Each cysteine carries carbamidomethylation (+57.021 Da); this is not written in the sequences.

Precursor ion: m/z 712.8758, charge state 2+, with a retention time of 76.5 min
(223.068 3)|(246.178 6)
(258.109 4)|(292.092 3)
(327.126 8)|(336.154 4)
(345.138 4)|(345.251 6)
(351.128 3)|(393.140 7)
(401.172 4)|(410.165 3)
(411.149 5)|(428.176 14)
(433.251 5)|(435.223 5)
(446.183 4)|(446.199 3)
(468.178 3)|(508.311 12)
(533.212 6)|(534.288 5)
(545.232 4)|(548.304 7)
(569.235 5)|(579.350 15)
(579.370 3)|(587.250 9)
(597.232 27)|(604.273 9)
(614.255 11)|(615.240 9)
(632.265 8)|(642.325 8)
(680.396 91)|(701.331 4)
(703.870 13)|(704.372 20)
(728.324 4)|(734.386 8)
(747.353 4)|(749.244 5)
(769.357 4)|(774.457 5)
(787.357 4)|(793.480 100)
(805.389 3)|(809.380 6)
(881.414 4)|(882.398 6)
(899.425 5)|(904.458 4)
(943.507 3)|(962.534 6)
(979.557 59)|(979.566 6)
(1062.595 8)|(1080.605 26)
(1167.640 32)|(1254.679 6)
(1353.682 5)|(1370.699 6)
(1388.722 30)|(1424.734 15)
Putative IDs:
1. EGASTWITAYVVK (0.99)
Precursor error: +1.6 ppm
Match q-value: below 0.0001
Protein: Complement component c3b, tandem duplicate 2 (LOC116065646, A0A8C9XMR8)
Protein positions: 1187-1199
Stretches of unproven order: E1-A3, V12-K13
Identified fragments: 793.480 = y7+; 680.396 = y6+; 979.557 = y8+; 1167.640 = y10+; 1080.605 = y9+; 704.372 = parent-H2O++ M+1; 579.350 = y5+; 1424.734 = parent+; 428.176 = b5-H2O+; 703.870 = parent-H2O++; 508.311 = y4+; 614.255 = b6-H2O+; 604.273 = a6+; 327.126 = b4-H2O+; 632.265 = b6+; 1062.595 = y9-H2O+; 962.534 = y8-NH3+; 345.251 = y3+; 246.178 = y2+; 899.425 = b9-H2O+; 435.223 = internal-TAYV; 345.138 = b4+; 336.154 = internal-TAY; 446.183 = b5+; 258.109 = b3+; 446.199 = internal-ASTW

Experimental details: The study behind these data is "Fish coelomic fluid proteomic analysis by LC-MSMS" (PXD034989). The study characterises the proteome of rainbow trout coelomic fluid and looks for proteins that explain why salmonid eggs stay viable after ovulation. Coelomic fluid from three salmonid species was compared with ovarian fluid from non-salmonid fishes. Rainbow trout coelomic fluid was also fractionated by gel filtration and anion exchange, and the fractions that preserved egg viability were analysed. Proteins were cut into peptides with trypsin. MS used: timsTOF Pro.